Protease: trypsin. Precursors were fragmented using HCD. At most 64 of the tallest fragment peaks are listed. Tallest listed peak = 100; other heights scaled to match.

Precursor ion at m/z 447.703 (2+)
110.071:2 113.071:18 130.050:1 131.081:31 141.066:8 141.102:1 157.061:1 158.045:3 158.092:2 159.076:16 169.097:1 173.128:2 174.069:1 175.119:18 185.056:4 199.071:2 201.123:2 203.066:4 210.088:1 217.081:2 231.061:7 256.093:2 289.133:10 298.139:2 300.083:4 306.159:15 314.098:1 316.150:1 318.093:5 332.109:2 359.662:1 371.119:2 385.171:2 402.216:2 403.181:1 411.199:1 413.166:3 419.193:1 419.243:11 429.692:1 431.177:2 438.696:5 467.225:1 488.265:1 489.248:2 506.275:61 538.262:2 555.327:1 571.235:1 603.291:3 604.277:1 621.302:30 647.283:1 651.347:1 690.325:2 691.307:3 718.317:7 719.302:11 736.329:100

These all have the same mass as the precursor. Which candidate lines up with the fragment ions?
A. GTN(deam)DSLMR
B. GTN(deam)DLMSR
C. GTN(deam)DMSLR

A; GTN(deam)DSLMR. b and y ions matched: 8 for A, 6 for B and 6 for C.

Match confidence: 0.99
Interpreted peaks: 131.08 [a2+]; 141.07 [b2-H2O+]; 158.09 [y1-NH3+]; 159.08 [b2+]; 173.13 [internal-SL-CO]; 175.12 [y1+]; 185.06 [internal-DS-H2O]; 199.07 [internal-TN(deam)-H2O]; 201.12 [internal-SL]; 203.07 [internal-DS]; 217.08 [internal-TN(deam)]; 231.06 [internal-N(deam)D]; 256.09 [b3-H2O+]; 289.13 [y2-NH3+]; 298.14 [internal-DSL-H2O]; 300.08 [internal-N(deam)DS-H2O]; 306.16 [y2+]; 314.10 [internal-TN(deam)D-H2O]; 316.15 [internal-DSL]; 318.09 [internal-N(deam)DS]; 332.11 [internal-TN(deam)D]; 359.66 [y6-H2O++]; 371.12 [b4-H2O+]; 402.22 [y3-NH3+]; 419.19 [y7++]; 419.24 [y3+]; 431.18 [internal-N(deam)DSL]; 438.70 [precursor-H2O++]; 488.27 [y4-H2O+]; 489.25 [y4-NH3+]; 506.28 [y4+]; 571.24 [b6-H2O+]; 603.29 [y5-H2O+]; 604.28 [y5-NH3+]; 621.30 [y5+]; 718.32 [y6-H2O+]; 719.30 [y6-NH3+]; 736.33 [y6+]